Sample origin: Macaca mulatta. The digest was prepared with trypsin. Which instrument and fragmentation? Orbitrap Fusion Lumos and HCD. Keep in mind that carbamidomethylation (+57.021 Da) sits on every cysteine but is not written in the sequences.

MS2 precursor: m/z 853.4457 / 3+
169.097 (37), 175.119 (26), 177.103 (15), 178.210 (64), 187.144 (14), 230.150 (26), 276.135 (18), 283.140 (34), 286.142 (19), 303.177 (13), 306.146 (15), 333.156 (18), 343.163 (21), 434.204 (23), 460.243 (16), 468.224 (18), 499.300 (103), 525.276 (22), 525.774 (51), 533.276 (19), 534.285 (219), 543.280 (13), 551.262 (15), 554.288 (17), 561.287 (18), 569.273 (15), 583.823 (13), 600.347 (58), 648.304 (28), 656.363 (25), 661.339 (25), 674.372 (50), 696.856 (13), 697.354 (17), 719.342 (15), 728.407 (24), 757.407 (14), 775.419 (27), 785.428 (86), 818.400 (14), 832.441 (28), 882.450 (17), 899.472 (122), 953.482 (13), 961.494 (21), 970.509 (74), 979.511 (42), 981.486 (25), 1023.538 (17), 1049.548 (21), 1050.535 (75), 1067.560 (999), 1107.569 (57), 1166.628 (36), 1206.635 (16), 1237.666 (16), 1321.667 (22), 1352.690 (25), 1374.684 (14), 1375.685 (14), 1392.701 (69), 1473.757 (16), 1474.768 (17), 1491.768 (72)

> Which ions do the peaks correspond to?
y1+ +R at 175.12, y2+ +Q at 303.18, y4+ +PV at 499.30, y5+ +T at 600.35, y6+ +Q at 728.41, y7+ +G at 785.43, y8+ +N at 899.47, y9+ +A at 970.51, y10+ +P at 1067.56, y10++ at 534.29, y11+ +V at 1166.63, y11++ at 583.82, y12+ +A at 1237.67, y13+ +D at 1352.69, b2+ +TK at 230.15, b4+ +TE at 460.24, b5+ +T at 561.29, b6+ +I at 674.37, b7+ +T at 775.42, b8+ +G at 832.44, b9+ +F at 979.51, b10+ +Q at 1107.57, b10++ at 554.29, b11+ +V at 1206.64, b12+ +D at 1321.67, b12++ at 661.34, b13+ +A at 1392.70, b13++ at 696.86, b14+ +V at 1491.77, y8-NH3+ at 882.45, y9-NH3+ at 953.48, y10-H2O+ at 1049.55, y10-NH3+ at 1050.54, y10-H2O++ at 525.28, y10-NH3++ at 525.77, b5-H2O+ at 543.28, b6-H2O+ at 656.36, b7-H2O+ at 757.41, b9-H2O+ at 961.49, b13-H2O+ at 1374.68, b13-NH3+ at 1375.69, b14-H2O+ at 1473.76, internal PA at 169.10, internal FQ at 276.14, internal PAN at 283.14, internal VDA at 286.14, internal TGF at 306.15, internal GFQ at 333.16, internal QVD at 343.16, internal TGFQ at 434.20, internal PANGQ at 468.22, internal PANGQT at 569.27, b13++ M+1 at 697.35, b14-H2O+ M+1 at 1474.77

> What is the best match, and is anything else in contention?
TKTETITGFQVDAVPANGQTPVQR
Certainty: near certain, 99%

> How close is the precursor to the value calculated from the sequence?
Error in ppm: +0.6 (calculated m/z 853.4452).